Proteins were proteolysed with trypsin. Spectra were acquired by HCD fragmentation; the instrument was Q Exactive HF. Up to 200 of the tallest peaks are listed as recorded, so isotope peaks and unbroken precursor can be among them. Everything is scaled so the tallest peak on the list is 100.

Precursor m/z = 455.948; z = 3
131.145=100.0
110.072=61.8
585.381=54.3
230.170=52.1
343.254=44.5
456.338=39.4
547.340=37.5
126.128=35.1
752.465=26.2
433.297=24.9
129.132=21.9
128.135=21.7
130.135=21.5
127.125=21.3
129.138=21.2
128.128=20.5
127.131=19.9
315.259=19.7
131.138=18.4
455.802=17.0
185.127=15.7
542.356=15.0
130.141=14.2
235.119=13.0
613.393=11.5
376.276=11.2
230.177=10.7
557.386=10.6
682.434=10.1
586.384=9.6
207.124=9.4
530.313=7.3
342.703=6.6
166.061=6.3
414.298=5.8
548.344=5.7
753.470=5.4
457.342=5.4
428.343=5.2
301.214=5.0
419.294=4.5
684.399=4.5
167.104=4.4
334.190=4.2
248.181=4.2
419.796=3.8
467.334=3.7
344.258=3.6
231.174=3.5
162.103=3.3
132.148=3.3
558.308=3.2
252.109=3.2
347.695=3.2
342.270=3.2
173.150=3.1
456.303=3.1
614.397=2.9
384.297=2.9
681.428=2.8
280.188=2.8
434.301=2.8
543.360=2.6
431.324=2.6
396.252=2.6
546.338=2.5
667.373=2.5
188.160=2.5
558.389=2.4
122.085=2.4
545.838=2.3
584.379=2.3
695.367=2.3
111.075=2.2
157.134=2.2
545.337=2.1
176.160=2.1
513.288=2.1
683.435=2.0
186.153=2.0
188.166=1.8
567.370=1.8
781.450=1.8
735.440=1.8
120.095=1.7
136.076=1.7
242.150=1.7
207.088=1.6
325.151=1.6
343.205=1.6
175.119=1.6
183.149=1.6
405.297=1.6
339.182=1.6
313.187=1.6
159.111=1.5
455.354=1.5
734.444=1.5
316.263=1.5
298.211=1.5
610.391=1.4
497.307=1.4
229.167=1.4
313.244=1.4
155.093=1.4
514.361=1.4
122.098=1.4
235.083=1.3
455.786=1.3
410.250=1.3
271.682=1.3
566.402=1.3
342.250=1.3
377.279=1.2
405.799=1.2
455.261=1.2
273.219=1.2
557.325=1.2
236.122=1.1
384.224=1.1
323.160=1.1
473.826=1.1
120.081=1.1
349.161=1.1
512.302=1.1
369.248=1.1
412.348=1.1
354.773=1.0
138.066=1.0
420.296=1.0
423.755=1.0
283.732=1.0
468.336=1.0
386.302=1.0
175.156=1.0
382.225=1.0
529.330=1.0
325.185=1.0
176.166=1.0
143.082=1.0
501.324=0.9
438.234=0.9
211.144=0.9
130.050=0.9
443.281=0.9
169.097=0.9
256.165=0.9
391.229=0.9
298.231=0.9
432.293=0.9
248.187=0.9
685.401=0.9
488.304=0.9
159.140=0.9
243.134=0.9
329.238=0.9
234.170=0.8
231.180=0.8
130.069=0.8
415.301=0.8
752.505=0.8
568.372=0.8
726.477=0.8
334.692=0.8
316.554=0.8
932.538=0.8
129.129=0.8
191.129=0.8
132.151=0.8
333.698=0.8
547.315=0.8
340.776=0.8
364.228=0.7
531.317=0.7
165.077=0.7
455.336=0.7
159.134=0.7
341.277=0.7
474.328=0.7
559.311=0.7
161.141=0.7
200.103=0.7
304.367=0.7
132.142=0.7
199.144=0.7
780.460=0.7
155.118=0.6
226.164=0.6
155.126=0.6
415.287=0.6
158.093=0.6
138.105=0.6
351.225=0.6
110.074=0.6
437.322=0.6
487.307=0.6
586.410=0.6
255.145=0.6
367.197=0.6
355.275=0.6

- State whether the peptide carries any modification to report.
  Yes. Reportable: a TMT 6/10/11-plex tag on the N-terminus and a TMT 6/10/11-plex tag on K8.

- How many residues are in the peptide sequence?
  It contains 8 residues.

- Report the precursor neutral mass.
  1364.822 Da, from (m/z − 1.00728) × 3.

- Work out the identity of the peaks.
  reporter ion = 131.145, H immonium = 110.072, b_3 = 585.381, tag ion = 230.170, b_1 = 343.254, y_3 = 547.340, reporter ion = 126.128, y_2 = 433.297, reporter ion = 129.132, reporter ion = 128.135, reporter ion = 130.135, reporter ion = 127.125, reporter ion = 129.138, reporter ion = 128.128, reporter ion = 127.131, a_1 = 315.259, reporter ion = 131.138, reporter ion = 130.141, int PH = 235.119, y_1 = 376.276, a_3 = 557.386, b_4 = 682.434, b_3 13C = 586.384, int PH-CO = 207.124, y_3-NH3 = 530.313, y_4++ = 342.703, y_3 13C = 548.344, a_2 = 428.343, y_4 = 684.399, y_4-NH3++ = 334.190, b_1 13C = 344.258, tag ion 13C = 231.174, reporter ion 13C = 132.148, int HN = 252.109, y_2 13C = 434.301, y_4-NH3 = 667.373, a_3 13C = 558.389, H immonium 13C = 111.075, b_4 13C = 683.435, b_3-H2O = 567.370, y_5 = 781.450, y_4++ 13C = 343.205, a_1 13C = 316.263, b_5++ = 410.250, y_1 13C = 377.279, int PH 13C = 236.122, int PHN = 349.161, y_3-H2O = 529.330, y_5++ = 391.229, y_4 13C = 685.401, int LE = 243.134, b_3-H2O 13C = 568.372, y_4-NH3++ 13C = 334.692, reporter ion = 129.129, y_3-NH3 13C = 531.317, reporter ion 13C = 132.142, y_2-H2O = 415.287

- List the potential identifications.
  [TMT6plex]-ILEPHNGK[TMT6plex] (prob. 99%)